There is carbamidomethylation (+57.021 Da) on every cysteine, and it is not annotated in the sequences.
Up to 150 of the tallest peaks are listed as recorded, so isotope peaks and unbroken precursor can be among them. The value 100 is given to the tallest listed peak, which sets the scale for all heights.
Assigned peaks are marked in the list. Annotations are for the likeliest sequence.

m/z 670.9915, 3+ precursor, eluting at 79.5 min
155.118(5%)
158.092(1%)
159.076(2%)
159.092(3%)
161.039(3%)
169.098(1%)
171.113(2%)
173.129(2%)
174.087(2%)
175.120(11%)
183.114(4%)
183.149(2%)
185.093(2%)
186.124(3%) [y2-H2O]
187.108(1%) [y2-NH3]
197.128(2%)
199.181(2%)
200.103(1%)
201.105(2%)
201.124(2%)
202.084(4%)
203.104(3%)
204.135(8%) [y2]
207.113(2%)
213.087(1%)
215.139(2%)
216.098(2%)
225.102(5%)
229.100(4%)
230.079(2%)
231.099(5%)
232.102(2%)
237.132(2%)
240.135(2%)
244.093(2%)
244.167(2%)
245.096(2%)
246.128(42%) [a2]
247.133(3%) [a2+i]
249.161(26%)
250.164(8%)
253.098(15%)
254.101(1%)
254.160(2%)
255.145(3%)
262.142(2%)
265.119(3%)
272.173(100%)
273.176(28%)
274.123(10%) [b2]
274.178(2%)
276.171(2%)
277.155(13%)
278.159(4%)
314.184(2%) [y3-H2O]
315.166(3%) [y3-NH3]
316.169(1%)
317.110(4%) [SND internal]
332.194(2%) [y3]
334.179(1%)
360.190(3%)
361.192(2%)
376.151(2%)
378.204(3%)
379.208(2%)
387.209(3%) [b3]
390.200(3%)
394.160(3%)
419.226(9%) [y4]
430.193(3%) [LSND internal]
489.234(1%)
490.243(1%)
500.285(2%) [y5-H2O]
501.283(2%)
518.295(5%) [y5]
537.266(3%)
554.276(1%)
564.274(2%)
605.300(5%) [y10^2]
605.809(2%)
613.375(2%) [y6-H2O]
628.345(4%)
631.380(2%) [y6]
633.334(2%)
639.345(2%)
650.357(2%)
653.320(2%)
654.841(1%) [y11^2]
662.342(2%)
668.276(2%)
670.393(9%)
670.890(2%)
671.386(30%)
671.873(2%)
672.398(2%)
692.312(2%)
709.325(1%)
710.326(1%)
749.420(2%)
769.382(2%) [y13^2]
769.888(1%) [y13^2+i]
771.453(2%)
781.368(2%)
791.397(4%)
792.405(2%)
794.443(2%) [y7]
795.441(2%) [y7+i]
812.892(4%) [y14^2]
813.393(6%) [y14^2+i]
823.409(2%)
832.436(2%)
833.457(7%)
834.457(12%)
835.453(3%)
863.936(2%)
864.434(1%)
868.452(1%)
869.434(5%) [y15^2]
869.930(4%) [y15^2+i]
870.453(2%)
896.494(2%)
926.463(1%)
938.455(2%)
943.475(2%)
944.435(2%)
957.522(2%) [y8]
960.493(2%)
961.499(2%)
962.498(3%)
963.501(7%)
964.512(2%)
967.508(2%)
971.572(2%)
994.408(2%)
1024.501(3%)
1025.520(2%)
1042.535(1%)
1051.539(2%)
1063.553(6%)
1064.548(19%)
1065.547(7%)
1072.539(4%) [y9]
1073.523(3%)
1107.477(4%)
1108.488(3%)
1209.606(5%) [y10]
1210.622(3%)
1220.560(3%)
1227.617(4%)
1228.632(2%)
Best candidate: CLLSNDVHDYYIVSQGK
Assignment confidence: confident, 99%
Lower-ranked matches: none in contention
Monoisotopic mass: 2009.9517 Da
Mass error: +0.5 ppm
Intensity explained: 22%
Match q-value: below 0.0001
Observed mass: 2009.953 Da

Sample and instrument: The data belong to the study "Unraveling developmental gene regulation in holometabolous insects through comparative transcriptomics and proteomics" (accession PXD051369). Material from Bombyx mori was analysed. Conditions of this sample: material: whole animal; time: pupa, day 3 post-pupation; stage: pupa. enzyme=trypsin. Fragmentation: HCD; instrument: Orbitrap Exploris 480.